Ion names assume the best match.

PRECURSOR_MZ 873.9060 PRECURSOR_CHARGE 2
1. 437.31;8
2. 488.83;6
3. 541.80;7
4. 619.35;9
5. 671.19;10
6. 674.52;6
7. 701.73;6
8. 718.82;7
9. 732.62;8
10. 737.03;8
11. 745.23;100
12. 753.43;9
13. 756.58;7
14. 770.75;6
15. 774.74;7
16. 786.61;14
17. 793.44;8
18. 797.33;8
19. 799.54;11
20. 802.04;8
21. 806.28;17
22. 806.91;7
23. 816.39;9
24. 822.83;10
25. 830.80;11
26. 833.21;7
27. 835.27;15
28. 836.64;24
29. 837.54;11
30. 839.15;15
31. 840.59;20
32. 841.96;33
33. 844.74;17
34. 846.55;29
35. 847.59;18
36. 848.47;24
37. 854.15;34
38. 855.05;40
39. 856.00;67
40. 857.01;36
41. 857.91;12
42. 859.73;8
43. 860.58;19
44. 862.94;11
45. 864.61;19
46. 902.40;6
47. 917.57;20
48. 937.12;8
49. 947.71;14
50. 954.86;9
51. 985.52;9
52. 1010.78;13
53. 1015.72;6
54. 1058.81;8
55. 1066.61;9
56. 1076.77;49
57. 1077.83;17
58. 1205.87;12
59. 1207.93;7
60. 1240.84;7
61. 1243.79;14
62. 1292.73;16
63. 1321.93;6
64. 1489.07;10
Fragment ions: 619.35 -> y7 | 732.62 -> y8 | 846.55 -> y9 | 947.71 -> y10 | 1076.77 -> y11 | 1205.87 -> y12 | 1292.73 -> y13 | 1489.07 -> y15 | 745.23 -> y15 2+ | 1015.72 -> b9 | 1243.79 -> b11 | 1058.81 -> y11-H2O | 437.31 -> b4-H2O | 847.59 -> y9 iso1 | 1077.83 -> y11 iso1
Peptide call: EEPVSEETNLDSAGAAK - near certain, 99%
Modifications: none | Chemical formula: C71H115N19O32 | Bond coverage: 9 of 16 | Organism: Selaginella moellendorffii | Neutral mass: 1745.797 Da | Order not fixed by the main ion series: P3-V4, S12-K17

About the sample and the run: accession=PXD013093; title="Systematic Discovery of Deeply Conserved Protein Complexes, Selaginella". Species of origin: Selaginella moellendorffii. Conditions of this sample: run type: fraction series; material: green tissue; extract: native protein extract, size exclusion chromatography; fraction: SEC fraction 03. Proteins were cut into peptides with trypsin. Instrument | Orbitrap Fusion Lumos. Fragment masses are of low resolution, good to about 0.5 m/z.